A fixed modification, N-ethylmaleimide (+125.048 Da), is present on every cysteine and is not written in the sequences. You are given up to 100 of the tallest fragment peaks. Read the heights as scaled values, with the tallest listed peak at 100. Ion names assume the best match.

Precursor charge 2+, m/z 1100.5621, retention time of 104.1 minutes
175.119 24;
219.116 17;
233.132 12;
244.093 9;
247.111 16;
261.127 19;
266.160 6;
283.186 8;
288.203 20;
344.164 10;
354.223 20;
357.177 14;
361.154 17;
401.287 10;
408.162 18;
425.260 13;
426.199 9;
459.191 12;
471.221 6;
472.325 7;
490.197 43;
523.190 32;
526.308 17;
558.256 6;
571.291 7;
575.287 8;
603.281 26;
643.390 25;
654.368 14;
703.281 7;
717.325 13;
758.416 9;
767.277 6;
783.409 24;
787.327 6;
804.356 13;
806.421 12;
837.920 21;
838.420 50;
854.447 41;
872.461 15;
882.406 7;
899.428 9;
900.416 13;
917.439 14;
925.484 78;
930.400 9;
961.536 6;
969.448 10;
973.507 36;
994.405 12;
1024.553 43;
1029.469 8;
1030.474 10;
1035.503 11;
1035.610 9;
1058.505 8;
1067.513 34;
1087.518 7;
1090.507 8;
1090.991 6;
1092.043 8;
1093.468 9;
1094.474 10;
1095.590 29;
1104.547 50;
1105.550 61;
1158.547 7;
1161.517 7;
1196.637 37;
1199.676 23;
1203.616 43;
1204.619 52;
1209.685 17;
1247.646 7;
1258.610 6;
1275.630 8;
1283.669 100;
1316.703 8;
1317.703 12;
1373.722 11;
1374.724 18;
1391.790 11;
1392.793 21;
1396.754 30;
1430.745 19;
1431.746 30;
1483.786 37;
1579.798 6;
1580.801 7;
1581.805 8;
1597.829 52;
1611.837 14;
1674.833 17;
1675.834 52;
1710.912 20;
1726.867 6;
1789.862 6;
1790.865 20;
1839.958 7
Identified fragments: 283.19 y2 +QK[+8.0142]; 354.22 y3 +A; 425.26 y4 +A; 526.31 y5 +T; 654.37 y6 +Q; 783.41 y7 +E; 854.45 y8 +A; 925.48 y9 +A; 1024.55 y10 +V; 1095.59 y11 +A; 1196.64 y12 +T; 1283.67 y13 +S; 1396.75 y14 +L; 1483.79 y15 +S; 1597.83 y16 +N; 1710.91 y17 +L; 1839.96 y18 +E; 247.11 b2 +M[+15.9949]V; 361.15 b3 +N; 490.20 b4 +E; 603.28 b5 +L; 717.33 b6 +N; 804.36 b7 +S; 917.44 b8 +L; 1275.63 b12; 266.16 y2-NH3; 1580.80 y16-NH3; 426.20 b4-CH4SO; 787.33 b7-NH3; 899.43 b8-H2O; 900.42 b8-NH3; 1087.52 b10-H2O; 1158.55 b11-H2O; 1258.61 b12-NH3; 219.12 a2; 575.29 a5; 1092.04 p-NH3^2; 244.09 int NE; 357.18 int NEL; 471.22 int NELN; 1581.81 y16-NH3 M+1
Suggested sequence: M[+15.9949]VNELNSLSTAVAAEQTAAQK[+8.0142] - 0.99
Error: +7.4 ppm
Matched intensity: 46%
Backbone bonds with an ion: 18 of 20
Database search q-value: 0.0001
Protein: RE69804p (Tpr2, Q8IGL2)
Position in protein: 142-162
Species: Drosophila melanogaster
Precursor neutral mass: 2199.110 Da

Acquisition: The analysed material came from Drosophila melanogaster. Protease: trypsin. Which instrument and fragmentation? Q Exactive Plus and HCD.